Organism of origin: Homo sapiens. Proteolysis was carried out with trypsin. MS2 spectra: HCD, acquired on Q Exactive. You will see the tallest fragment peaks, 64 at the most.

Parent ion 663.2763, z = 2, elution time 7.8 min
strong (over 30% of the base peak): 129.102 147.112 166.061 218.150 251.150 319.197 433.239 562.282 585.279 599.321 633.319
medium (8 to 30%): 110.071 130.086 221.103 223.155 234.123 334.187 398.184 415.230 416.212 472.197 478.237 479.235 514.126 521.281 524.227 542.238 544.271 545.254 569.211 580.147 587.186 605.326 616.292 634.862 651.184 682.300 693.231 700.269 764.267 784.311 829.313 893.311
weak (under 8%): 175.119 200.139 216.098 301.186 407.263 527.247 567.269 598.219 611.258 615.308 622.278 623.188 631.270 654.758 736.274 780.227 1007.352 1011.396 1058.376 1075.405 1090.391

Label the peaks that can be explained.
y(1) +K at 147.112 | y(2) +A at 218.150 | y(3) +T at 319.197 | y(4) +N at 433.239 | y(5) +E at 562.282 | y(6) +A at 633.319 | y(7) +C[Trioxidation] at 784.311 | y(10) +M[Oxidation]GS at 1075.405 | b(2) +IH at 251.150 | b(3) +M[Oxidation] at 398.184 | b(5) +GS at 542.238 | b(6) +C[Trioxidation] at 693.231 | b(7) +A at 764.267 | b(8) +E at 893.311 | b(9) +N at 1007.352 | y(1)-H2O at 129.102 | y(1)-NH3 at 130.086 | y(2)-H2O at 200.139 | y(3)-H2O at 301.186 | y(4)-H2O at 415.230 | y(4)-NH3 at 416.212 | y(5)-H2O at 544.271 | y(5)-NH3 at 545.254 | y(6)-H2O at 615.308 | y(6)-NH3 at 616.292 | y(10)-CH4SO at 1011.396 | y(10)-NH3 at 1058.376 | y(11)-NH3++ at 598.219 | b(3)-CH4SO at 334.187 | b(5)-CH4SO at 478.237 | b(5)-H2O at 524.227 | b(7)-CH4SO at 700.269 | b(8)-CH4SO at 829.313 | b(10)-H2O at 1090.391 | a(2) at 223.155 | a(7) at 736.274 | precursor-NH3++ at 654.758 | int NT at 216.098 | immonium H at 110.071

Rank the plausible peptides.
IHM[Oxidation]GSC[Trioxidation]AENTAK - 0.90

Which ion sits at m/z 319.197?
The ion y(3) gives the peak at m/z 319.197; it corresponds to the last 3 residues (TAK), charge 1+.